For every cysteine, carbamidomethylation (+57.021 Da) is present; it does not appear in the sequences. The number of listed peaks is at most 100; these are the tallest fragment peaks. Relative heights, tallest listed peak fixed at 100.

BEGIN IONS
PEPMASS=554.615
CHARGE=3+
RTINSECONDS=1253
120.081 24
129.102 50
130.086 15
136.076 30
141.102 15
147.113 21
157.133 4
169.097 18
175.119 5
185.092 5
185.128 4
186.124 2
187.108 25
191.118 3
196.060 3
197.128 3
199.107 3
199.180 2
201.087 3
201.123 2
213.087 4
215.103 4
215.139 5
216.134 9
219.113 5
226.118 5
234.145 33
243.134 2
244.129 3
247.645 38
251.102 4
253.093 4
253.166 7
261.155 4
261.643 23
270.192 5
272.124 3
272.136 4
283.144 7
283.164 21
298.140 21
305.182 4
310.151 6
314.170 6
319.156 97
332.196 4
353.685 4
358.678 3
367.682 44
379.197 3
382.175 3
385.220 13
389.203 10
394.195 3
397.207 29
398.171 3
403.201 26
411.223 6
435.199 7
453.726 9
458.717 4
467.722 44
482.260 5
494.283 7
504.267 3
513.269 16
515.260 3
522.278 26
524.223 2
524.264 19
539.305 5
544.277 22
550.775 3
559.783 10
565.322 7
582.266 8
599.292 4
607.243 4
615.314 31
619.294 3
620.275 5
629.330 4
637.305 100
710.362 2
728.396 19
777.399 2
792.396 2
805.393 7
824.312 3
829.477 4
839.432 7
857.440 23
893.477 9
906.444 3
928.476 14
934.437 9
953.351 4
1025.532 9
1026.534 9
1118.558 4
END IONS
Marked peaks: 147.113 (y1 +K); 234.145 (y2 +S); 397.207 (y3 +Y); 199.107 (y3++); 544.277 (y4 +F); 615.314 (y5 +A); 728.396 (y6 +L); 857.440 (y7 +E); 928.476 (y8 +A); 1025.532 (y9 +P); 513.269 (y9++); 270.192 (b2 +LR); 385.220 (b3 +D); 522.278 (b4 +H); 261.643 (b4++); 637.305 (b5 +D); 319.156 (b5++); 367.682 (b6++ +P); 805.393 (b7 +A); 403.201 (b7++); 934.437 (b8 +E); 467.722 (b8++); 524.264 (b9++ +L); 1118.558 (b10 +A); 559.783 (b10++); 129.102 (y1-H2O); 130.086 (y1-NH3); 216.134 (y2-H2O); 379.197 (y3-H2O); 839.432 (y7-H2O); 253.166 (b2-NH3); 504.267 (b4-H2O); 619.294 (b5-H2O); 620.275 (b5-NH3); 310.151 (b5-H2O++); 358.678 (b6-H2O++); 394.195 (b7-H2O++); 458.717 (b8-H2O++); 515.260 (b9-H2O++); 550.775 (b10-H2O++); 494.283 (a4); 777.399 (a7); 906.444 (a8); 141.102 (int(PA-CO)); 157.133 (int(LA-CO)); 169.097 (int(PA)); 185.092 (int(DP-CO)); 185.128 (int(LA)); 191.118 (int(AF-CO)); 201.087 (int(AE)); 213.087 (int(DP)); 215.139 (int(EL-CO)); 219.113 (int(AF)); 243.134 (int(EL)); 251.102 (int(YS)); 253.093 (int(DH)); 272.136 (int(RD)); 298.140 (int(PAE)); 314.170 (int(AEL)); 332.196 (int(LAF)); 382.175 (int(AFY)); 398.171 (int(FYS)); 411.223 (int(PAEL)); 482.260 (int(PAELA)); 524.223 (int(RDHD)); 629.330 (int(PAELAF)); 120.081 (Imm-F); 136.076 (Imm-Y); 1026.534 (y9 isotope)
Peptide: LRDHDPAELAFYSK
Match confidence: secure
Close rivals: n/a
Modifications: none | Elemental formula: C75H112N20O23 | Theoretical neutral mass: 1660.8209 Da | Matched intensity: 82% | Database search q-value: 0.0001 | Neutral mass: 1660.823 Da

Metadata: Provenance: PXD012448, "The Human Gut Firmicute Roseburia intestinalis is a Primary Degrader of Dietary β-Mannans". The sample is from Roseburia intestinalis L1-82. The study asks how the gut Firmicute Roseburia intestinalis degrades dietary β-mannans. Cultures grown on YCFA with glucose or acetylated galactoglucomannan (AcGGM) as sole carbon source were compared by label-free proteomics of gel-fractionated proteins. Proteins were cut into peptides with trypsin. Instrument: Q Exactive, HCD.